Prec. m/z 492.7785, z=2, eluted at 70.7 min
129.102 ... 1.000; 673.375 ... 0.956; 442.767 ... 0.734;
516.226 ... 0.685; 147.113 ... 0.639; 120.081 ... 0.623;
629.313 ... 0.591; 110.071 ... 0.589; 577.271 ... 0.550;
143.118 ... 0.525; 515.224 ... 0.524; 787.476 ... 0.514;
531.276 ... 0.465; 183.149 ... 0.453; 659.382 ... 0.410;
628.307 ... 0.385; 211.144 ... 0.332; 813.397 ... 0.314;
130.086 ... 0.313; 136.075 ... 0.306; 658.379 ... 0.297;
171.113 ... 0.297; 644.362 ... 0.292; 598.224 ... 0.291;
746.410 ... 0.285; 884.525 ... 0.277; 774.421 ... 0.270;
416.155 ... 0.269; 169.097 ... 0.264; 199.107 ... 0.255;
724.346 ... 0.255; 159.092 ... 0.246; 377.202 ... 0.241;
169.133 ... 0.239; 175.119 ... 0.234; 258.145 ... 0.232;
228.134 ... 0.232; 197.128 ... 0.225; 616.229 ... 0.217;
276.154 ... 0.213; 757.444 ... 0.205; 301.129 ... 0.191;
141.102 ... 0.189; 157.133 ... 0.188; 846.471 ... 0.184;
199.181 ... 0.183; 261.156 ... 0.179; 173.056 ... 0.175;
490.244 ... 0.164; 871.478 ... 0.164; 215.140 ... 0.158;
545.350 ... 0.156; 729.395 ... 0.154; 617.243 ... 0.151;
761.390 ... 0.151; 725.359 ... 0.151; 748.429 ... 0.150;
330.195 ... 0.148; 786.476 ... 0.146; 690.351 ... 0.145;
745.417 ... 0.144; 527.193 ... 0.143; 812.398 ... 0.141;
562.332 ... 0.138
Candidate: LPTPGQMLK (prob. 99%)
Formula: C44H77N11O12S | Explained intensity: 21% | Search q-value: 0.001 | Order taken from the database: P4-M7
Annotation: 129.102 (y1-H2O), 673.375 (y6), 147.113 (y1), 183.149 (a2), 211.144 (b2), 130.086 (y1-NH3), 774.421 (y7), 871.478 (y8), 725.359 (b7)
Probably co-isolated: HYDVIVSPAITEK, 3+, precursor 491.26. Ions: 276.154 (y2), 301.129 (b2), 377.202 (y3), 416.155 (b3), 515.224 (b4), 628.307 (b5), 658.379 (y6)

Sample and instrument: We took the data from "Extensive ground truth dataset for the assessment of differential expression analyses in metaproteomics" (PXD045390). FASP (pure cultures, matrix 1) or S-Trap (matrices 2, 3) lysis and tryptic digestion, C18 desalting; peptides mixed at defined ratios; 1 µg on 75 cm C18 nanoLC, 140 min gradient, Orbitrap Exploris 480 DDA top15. enzyme=trypsin. Instrument and fragmentation method: Orbitrap Exploris 480, HCD.